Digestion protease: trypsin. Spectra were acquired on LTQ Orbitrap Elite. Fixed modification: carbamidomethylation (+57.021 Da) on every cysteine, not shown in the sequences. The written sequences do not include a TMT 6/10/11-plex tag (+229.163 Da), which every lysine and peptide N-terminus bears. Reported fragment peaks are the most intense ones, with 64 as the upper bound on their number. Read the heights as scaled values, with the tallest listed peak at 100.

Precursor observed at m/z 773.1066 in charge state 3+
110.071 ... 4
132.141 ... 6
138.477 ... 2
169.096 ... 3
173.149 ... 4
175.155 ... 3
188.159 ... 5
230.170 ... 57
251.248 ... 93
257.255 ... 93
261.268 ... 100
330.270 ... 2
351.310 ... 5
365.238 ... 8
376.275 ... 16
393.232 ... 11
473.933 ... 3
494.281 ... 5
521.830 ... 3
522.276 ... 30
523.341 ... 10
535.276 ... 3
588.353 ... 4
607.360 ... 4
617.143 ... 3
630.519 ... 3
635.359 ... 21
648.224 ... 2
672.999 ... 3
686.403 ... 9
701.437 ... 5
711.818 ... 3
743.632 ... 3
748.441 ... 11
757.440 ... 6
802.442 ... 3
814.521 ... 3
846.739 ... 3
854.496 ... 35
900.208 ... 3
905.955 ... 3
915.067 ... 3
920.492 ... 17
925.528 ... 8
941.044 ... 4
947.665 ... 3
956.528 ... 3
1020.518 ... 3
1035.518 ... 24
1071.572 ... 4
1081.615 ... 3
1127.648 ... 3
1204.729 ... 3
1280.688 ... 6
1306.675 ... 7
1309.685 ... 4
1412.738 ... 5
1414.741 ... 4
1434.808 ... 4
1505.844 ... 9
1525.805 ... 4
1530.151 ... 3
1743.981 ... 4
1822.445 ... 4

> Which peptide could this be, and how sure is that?
#1 YEIIGDDKAPAYFK (prob. 0.99)

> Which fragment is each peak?
230.170 tag ion, 365.238 a1, 376.275 y1, 393.232 b1, 494.281 a2, 522.276 b2, 523.341 y2, 607.360 a3, 635.359 b3, 686.403 y3, 748.441 b4, 757.440 y4, 854.496 y5, 920.492 b6, 925.528 y6, 1035.518 b7

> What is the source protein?
Protocadherin Fat 4 (MGAL_10B068602, A0A8B6FW24), residues 183 to 196.

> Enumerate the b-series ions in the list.
b1, b2, b3, b4, b6 and b7.

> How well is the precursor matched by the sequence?
The error is +0.2 ppm, given a calculated m/z of 773.1064.